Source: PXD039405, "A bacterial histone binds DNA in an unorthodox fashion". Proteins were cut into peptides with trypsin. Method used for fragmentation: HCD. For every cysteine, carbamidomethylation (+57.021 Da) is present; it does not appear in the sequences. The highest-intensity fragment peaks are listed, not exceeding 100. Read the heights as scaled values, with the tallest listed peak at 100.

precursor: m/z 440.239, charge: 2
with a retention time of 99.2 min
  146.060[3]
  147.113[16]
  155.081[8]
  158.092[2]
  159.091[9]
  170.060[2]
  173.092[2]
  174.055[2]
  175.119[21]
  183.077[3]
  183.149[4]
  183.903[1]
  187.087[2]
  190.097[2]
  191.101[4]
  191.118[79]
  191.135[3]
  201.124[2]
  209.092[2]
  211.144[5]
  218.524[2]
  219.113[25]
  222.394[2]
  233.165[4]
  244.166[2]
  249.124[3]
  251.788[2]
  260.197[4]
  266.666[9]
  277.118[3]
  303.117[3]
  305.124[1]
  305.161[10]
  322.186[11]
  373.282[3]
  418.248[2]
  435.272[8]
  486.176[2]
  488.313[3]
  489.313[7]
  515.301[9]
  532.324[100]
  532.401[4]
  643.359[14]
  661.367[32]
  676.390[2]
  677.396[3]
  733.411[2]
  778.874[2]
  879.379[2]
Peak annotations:
158.092  y1-NH3
175.119  y1
183.149  int(PL-CO)
191.118  a2
211.144  int(PL)
219.113  b2
249.124  int(FE-CO)
266.666  y4++
277.118  int(FE)
305.161  y2-NH3
322.186  y2
418.248  y3-NH3
435.272  y3
515.301  y4-NH3
532.324  y4
643.359  y5-H2O
661.367  y5
Rank 1: AFEPLFR
Conf.: secure, 99%
Could also be: -
Molecular formula: C43H62N10O10 | Bond coverage: 5 of 6 | Organism: Bdellovibrio bacteriovorus | Precursor neutral mass: 878.463 Da | Order not shown by the fragments: A1-F2